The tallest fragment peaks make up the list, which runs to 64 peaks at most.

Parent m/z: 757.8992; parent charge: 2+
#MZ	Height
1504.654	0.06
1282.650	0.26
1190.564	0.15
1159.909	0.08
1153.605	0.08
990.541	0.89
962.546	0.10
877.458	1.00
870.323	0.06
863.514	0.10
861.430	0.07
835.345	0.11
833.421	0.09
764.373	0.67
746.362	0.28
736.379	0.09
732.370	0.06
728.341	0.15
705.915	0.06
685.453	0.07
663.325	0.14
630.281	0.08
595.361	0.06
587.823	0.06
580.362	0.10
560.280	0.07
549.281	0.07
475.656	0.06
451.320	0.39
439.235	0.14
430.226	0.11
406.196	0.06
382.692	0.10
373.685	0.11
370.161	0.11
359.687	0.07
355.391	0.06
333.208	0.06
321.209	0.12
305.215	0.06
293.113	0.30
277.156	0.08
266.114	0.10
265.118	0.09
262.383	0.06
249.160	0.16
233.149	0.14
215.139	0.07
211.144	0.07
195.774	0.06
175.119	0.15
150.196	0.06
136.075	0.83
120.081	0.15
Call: [TMTpro]-EDNTLLYEIT
ID confidence: high, 99%
Mods: a TMTpro tag on the N-terminus
Precursor error: +0.1 ppm
Cleavages seen: 7 of 9
Specificity: one end was not made by the enzyme
Peak annotations: 136.075: immonium Y; 215.139: y2-18; 233.149: y2; 249.160: internal-LY-28; 265.118: internal-YE-28; 277.156: internal-LY; 293.113: internal-YE; 305.215: cleaved tag; 406.196: internal-LYE; 549.281: b2; 663.325: b3; 736.379: a4; 746.362: b4-18; 764.373: b4; 877.458: b5; 962.546: a6; 990.541: b6; 1153.605: b7; 1282.650: b8

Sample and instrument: Material from Mus musculus was analysed. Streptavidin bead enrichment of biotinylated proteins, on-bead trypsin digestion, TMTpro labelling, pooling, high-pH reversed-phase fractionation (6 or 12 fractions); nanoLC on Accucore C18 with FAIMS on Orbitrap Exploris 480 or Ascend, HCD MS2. Experimental condition: extract: streptavidin-enriched biotinylated proteins; fraction: fraction 2. The peptides result from digestion with trypsin. Method used for fragmentation: HCD.